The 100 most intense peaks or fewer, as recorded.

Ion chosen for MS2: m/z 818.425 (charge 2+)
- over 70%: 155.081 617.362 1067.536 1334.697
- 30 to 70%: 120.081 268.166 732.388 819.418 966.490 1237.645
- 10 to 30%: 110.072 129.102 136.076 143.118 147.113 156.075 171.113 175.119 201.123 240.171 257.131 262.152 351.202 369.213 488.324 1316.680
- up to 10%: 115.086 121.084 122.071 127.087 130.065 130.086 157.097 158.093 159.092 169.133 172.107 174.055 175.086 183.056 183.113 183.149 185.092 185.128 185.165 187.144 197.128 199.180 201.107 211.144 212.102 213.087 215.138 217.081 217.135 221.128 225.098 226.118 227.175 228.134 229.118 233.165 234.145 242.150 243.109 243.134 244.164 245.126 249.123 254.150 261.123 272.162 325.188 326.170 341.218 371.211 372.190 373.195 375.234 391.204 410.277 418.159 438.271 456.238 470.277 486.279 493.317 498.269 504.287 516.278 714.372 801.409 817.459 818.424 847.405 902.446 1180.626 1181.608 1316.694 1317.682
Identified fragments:
1334.697	y12
617.362	y5
1067.536	y9
155.081	internal PG
966.490	y8
268.166	internal PGL
732.388	y6
120.081	imm. F
1237.645	y11
143.118	a2
175.119	y1
171.113	b2
262.152	y2
1316.680	y12-H2O
201.123	internal IS
369.213	internal PGLT
488.324	y4
215.138	internal LT
1180.626	y10
714.372	y6-H2O
127.087	internal PG-CO
801.409	y7-H2O
375.234	y3
272.162	internal GLT
818.424	precursor(2+)
197.128	internal LT-H2O
254.150	internal GLT-H2O
221.128	internal TF-CO
245.126	y2-NH3
249.123	internal TF
227.175	internal LI
243.134	internal EL
1317.682	y12-H2O iso1
187.144	internal LT-CO
183.113	internal IS-H2O
199.180	internal LI-CO
158.093	y1-NH3
121.084	imm. F iso1
516.278	internal PGLTF
Best candidate: GLMPGLTFSN[Deamidated]ELISR
How sure: almost certain
Competing matches: none
Molecular formula: C72H118N18O23S; Share of listed intensity explained: 65%; Bond coverage: 12 of 14

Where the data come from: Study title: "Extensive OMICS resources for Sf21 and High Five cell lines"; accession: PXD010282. The study covers Spodoptera frugiperda and Trichoplusia ni. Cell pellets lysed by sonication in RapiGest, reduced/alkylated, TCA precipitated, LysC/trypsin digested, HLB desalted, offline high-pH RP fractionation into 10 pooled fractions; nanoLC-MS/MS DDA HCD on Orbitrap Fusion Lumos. Experimental condition: strain: Sf21; material: cells; extract: tryptic peptides, high pH reversed-phase prefractionated; method: MaxQuant Andromeda peak list, HCD FTMS. Digestion protease: trypsin. These are deconvoluted peaks, so an ion of higher charge, the precursor included, can appear at its 1+ m/z.